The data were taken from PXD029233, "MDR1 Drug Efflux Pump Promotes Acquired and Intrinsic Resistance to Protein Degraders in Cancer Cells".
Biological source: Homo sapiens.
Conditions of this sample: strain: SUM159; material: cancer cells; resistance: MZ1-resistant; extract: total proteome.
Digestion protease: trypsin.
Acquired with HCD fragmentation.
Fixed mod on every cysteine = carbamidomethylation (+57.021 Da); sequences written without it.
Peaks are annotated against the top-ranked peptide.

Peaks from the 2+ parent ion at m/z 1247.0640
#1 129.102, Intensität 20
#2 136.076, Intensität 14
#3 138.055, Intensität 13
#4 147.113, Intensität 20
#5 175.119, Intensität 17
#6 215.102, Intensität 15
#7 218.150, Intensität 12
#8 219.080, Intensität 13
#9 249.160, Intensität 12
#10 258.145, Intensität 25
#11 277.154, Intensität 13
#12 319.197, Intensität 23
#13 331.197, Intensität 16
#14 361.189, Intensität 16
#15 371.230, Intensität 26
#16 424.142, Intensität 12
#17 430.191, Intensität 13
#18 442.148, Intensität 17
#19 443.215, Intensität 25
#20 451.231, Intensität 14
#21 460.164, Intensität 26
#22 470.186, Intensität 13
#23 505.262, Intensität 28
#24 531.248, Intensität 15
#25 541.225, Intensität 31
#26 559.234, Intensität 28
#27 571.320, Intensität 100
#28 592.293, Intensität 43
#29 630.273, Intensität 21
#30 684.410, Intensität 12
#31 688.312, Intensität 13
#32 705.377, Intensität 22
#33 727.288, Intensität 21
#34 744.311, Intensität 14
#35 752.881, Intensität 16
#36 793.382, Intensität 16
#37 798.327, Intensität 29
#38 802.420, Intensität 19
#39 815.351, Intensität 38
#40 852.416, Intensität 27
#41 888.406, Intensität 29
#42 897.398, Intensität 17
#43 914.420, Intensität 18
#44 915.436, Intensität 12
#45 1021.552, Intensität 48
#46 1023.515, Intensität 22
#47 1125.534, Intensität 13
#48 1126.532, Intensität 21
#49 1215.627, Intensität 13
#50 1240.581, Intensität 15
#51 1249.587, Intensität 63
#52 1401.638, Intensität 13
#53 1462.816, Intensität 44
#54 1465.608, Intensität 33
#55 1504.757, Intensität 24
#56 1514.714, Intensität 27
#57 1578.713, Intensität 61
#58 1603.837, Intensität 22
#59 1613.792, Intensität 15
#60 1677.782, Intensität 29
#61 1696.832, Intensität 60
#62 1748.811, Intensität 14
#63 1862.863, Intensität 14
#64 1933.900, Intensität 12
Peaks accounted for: -
Suggested sequence: no confident match
Measured neutral mass: 2492.113 Da